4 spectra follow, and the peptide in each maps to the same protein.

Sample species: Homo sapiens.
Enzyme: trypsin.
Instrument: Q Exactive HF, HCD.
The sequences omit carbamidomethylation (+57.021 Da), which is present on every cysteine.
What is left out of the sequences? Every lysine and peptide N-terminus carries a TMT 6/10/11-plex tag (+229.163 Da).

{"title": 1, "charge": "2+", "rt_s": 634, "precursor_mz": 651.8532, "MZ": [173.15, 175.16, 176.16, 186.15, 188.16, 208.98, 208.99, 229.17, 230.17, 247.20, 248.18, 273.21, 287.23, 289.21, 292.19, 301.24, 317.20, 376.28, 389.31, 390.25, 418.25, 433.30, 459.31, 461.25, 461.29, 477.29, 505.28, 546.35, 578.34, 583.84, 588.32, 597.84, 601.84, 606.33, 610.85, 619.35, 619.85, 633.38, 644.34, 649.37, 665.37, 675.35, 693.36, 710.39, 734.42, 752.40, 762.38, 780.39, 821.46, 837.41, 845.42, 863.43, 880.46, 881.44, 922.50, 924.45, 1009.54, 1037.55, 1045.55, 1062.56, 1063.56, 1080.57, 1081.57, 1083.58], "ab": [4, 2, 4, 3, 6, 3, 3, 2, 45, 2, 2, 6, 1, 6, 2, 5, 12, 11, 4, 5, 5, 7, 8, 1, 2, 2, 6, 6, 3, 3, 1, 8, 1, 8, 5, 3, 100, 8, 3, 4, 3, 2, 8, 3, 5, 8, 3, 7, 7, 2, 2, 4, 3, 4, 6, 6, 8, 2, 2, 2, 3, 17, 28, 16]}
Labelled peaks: 376.28 (y1) | 317.20 (b1) | 418.25 (b2) | 505.28 (b3) | 606.33 (b4) | 693.36 (b5) | 780.39 (b6) | 459.31 (y2-CH4SO) | 546.35 (y3-CH4SO) | 633.38 (y4-CH4SO) | 734.42 (y5-CH4SO) | 821.46 (y6-CH4SO) | 922.50 (y7-CH4SO) | 588.32 (b4-H2O) | 675.35 (b5-H2O) | 762.38 (b6-H2O) | 863.43 (b7-CH4SO) | 289.21 (a1) | 390.25 (a2) | 477.29 (a3) | 578.34 (a4) | 665.37 (a5) | 752.40 (a6) | 619.85 (p-CH4SO²⁺) | 230.17 (whole tag)
Best candidate: STSTSSM(ox)K
Reliability: almost certain, 99%

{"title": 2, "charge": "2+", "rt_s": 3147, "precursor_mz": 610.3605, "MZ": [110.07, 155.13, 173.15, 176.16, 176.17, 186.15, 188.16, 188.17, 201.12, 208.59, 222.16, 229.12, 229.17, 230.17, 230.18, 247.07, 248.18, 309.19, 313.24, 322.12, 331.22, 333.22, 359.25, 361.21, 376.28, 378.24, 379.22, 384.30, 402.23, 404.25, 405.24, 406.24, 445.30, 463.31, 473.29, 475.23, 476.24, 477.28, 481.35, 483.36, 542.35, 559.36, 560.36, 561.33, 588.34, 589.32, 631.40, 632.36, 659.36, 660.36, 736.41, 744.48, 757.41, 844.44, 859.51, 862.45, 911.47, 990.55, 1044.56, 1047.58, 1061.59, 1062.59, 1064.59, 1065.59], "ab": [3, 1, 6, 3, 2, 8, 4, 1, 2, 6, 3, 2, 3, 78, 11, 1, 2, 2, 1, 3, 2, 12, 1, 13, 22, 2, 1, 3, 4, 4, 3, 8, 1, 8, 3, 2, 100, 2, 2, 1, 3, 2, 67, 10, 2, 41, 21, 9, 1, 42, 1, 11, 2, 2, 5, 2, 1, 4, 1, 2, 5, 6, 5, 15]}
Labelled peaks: 376.28 (y1) | 463.31 (y2) | 560.36 (y3) | 631.40 (y4) | 744.48 (y5) | 859.51 (y6) | 361.21 (b1) | 476.24 (b2) | 589.32 (b3) | 660.36 (b4) | 757.41 (b5) | 844.44 (b6) | 359.25 (y1-NH3) | 445.30 (y2-H2O) | 542.35 (y3-H2O) | 333.22 (a1) | 561.33 (a3) | 632.36 (a4) | 201.12 (internal DL-CO) | 229.12 (internal DL) | 230.17 (whole tag)
Best candidate: MDLAPSK
Reliability: almost certain, 99%

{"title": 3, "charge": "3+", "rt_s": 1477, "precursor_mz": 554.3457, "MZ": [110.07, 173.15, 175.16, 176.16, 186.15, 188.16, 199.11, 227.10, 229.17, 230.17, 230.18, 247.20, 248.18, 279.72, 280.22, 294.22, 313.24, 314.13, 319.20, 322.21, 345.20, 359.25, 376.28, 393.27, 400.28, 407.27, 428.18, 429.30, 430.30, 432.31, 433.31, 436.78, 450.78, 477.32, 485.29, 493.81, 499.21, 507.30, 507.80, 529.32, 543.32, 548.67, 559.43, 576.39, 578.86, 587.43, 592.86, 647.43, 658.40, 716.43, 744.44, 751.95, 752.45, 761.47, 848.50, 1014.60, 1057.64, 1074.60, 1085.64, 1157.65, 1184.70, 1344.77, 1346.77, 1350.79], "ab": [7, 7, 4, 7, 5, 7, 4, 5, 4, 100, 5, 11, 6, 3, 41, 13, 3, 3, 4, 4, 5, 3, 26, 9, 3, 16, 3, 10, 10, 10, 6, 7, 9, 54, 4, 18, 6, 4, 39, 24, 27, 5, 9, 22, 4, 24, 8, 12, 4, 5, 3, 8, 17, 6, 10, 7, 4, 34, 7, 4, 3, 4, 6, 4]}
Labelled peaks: 376.28 (y1) | 477.32 (y2) | 576.39 (y3) | 647.43 (y4) | 761.47 (y5) | 848.50 (y6) | 1074.60 (y8) | 587.43 (b1) | 294.22 (b1²⁺) | 407.27 (b3²⁺) | 450.78 (b4²⁺) | 1014.60 (b5) | 507.80 (b5²⁺) | 1085.64 (b6) | 543.32 (b6²⁺) | 1184.70 (b7) | 592.86 (b7²⁺) | 359.25 (y1-NH3) | 744.44 (y5-NH3) | 559.43 (a1) | 1057.64 (a6) | 548.67 (p-NH3³⁺) | 199.11 (internal PE-CO) | 227.10 (internal PE) | 314.13 (internal PES) | 428.18 (internal PESN) | 499.21 (internal PESNA) | 230.17 (whole tag)
Best candidate: KPESNAVTK
Reliability: almost certain, 99%

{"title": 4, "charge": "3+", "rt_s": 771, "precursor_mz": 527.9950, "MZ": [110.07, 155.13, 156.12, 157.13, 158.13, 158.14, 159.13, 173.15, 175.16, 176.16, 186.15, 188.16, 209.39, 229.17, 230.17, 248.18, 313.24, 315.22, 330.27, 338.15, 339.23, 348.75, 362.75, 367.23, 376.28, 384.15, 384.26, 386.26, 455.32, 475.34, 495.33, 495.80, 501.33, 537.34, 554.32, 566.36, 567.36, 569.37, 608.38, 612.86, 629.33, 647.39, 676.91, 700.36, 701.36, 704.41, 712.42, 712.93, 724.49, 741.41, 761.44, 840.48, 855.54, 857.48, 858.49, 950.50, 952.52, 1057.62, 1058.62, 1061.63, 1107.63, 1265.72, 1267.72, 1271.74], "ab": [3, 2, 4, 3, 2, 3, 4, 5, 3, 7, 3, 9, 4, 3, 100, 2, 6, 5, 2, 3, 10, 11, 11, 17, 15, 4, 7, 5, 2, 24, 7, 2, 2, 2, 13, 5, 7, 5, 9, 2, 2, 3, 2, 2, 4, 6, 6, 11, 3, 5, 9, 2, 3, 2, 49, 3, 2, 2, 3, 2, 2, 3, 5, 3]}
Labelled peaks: 376.28 (y1) | 475.34 (y2) | 647.39 (y4) | 704.41 (y5) | 761.44 (y6) | 858.49 (y7) | 608.38 (y8²⁺) | 367.23 (b1) | 724.49 (b2) | 362.75 (b2²⁺) | 1107.63 (b7) | 554.32 (b7²⁺) | 840.48 (y7-H2O) | 339.23 (a1) | 384.15 (internal PGGGD) | 110.07 (immonium H) | 230.17 (whole tag)
Best candidate: HKPGGGDVK
Reliability: almost certain, 99%

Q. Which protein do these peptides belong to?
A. Microtubule-associated protein 4 (MAP4, P27816).

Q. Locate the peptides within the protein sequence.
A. MDLAPSK (362-368), STSTSSMK (863-870), KPESNAVTK (968-976), HKPGGGDVK (1047-1055).

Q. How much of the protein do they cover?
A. The sequence coverage is 33 of 1152 residues, equal to 3%.